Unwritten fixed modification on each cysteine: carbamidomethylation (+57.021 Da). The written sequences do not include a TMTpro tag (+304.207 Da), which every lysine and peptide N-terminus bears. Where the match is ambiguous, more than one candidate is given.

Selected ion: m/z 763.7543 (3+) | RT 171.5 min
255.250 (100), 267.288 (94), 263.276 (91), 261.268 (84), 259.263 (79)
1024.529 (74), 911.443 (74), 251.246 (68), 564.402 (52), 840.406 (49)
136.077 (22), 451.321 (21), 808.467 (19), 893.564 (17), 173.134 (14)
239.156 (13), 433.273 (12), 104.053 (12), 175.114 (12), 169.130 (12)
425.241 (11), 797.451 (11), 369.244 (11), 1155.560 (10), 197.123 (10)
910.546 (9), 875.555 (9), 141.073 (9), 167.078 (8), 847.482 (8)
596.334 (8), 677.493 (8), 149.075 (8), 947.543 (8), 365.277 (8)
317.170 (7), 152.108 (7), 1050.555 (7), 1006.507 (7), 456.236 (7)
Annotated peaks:
- y1, 451.321
- y2, 564.402
- y3, 677.493
- y5, 893.564
- y12 2+, 847.482
- b1, 433.273
- b2, 596.334
- b4, 840.406
- b5, 911.443
- b6, 1024.529
- b7, 1155.560
- y5-H2O, 875.555
- b6-H2O, 1006.507
- imm(M), 104.053
- imm(Y), 136.077
Assignment: QYEDALMQLESILK
Conf.: 99%
PTMs: only the fixed ones
Intensity explained: 35%
Cleavages seen: 10 of 13
Protein match: Cytochrome P450 20A1 isoform X3 (LOC100768685, A0A9J7F765)

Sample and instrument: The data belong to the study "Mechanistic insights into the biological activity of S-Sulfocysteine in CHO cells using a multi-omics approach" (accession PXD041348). The biological material was derived from Cricetulus griseus. Conditions of this sample: run type: fraction series; strain: CHO-K1 GS; material: cells; extract: tryptic peptides, high pH reversed-phase fraction; fraction: fraction 3. Digestion was done with trypsin. The instrument was timsTOF Pro.